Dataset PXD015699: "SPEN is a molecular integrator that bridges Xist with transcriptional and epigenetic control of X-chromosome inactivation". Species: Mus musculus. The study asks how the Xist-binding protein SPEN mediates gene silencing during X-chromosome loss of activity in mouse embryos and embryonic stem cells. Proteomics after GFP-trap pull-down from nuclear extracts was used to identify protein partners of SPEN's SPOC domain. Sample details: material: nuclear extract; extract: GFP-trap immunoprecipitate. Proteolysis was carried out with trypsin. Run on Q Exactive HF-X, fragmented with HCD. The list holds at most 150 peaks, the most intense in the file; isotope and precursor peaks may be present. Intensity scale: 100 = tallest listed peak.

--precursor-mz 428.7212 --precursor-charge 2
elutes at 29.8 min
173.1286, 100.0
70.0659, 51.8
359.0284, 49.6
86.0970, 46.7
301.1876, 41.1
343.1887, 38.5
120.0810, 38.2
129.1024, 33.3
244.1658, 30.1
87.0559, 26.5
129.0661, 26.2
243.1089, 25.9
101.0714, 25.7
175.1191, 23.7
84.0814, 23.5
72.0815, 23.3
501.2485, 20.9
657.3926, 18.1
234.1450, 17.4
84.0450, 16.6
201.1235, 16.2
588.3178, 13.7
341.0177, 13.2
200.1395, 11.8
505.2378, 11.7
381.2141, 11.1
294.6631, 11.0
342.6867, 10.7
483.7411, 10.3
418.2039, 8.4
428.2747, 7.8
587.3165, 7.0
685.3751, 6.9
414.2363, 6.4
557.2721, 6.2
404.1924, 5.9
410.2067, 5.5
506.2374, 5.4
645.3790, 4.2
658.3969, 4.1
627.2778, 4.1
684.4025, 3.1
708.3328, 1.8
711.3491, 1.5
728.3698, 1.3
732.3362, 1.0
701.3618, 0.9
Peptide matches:
- GANLPCPGK - confident, 99%
Modifications: none; Elemental formula: C36H61N11O11S; Share of listed intensity explained: 38%; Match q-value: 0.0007; Protein: Treacle protein (Tcof1, O08784); Position in protein: 460-468; Taxon: Mus musculus; Measured neutral mass: 855.428 Da
Matched peaks:
m/z 70.0659: imm. P
m/z 84.0814: imm. K-NH3
m/z 86.0970: imm. L/I
m/z 87.0559: imm. N
m/z 101.0714: a2
m/z 129.0661: b2
m/z 129.1024: y1-H2O
m/z 243.1089: b3
m/z 301.1876: y3
m/z 404.1924: y4
m/z 501.2485: y5
m/z 711.3491: y7-NH3
m/z 728.3698: y7